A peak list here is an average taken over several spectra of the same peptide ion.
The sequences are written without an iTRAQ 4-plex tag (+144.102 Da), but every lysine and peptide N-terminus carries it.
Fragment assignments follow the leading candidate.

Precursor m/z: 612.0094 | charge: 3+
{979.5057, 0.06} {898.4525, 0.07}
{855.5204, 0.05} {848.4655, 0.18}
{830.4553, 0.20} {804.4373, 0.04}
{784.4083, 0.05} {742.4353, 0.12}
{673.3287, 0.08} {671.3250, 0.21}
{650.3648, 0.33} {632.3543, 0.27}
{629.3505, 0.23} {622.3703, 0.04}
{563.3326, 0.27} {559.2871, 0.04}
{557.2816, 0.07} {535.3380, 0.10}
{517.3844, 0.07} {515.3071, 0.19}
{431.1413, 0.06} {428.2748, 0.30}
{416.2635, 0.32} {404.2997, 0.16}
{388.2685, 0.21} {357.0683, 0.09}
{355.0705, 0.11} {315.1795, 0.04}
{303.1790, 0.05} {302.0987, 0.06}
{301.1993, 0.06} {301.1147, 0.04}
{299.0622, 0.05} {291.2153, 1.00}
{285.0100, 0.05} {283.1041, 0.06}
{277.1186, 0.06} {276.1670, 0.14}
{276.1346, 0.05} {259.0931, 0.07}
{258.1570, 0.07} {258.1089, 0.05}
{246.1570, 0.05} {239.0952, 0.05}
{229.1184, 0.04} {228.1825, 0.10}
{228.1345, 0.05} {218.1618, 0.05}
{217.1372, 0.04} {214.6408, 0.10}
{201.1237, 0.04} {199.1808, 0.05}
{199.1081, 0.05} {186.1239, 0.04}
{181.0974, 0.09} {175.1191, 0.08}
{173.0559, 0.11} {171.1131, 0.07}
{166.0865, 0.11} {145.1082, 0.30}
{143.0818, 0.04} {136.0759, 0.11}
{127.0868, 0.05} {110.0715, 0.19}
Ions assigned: {"291.2153": "y1", "428.2748": "y2", "214.6408": "y2^2+", "515.3071": "y3", "258.1570": "y3^2+", "629.3505": "y4", "315.1795": "y4^2+", "742.4353": "y5", "855.5204": "y6", "246.1570": "b1", "303.1790": "b2", "416.2635": "b3", "563.3326": "b4", "650.3648": "b5", "848.4655": "b7", "979.5057": "b8", "632.3543": "b5-H2O", "830.4553": "b7-H2O", "218.1618": "a1", "388.2685": "a3", "535.3380": "a4", "622.3703": "a5", "171.1131": "int GL", "181.0974": "int PT-H2O", "199.1081": "int PT", "228.1345": "int IN", "110.0715": "immonium H", "145.1082": "cleaved tag"}
Peptide call: TGLFSPTMLINSHK [0.99]
Mods: only the fixed ones | Elemental formula: C77[13C]6H136N20[15N]2O22S | Monoisotopic mass: 1833.0062 Da | Share of listed intensity explained: 66% | Cleavages seen: 12 of 13

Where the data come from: The sample analysed here came from Plasmodium falciparum. Fragmentation used: HCD.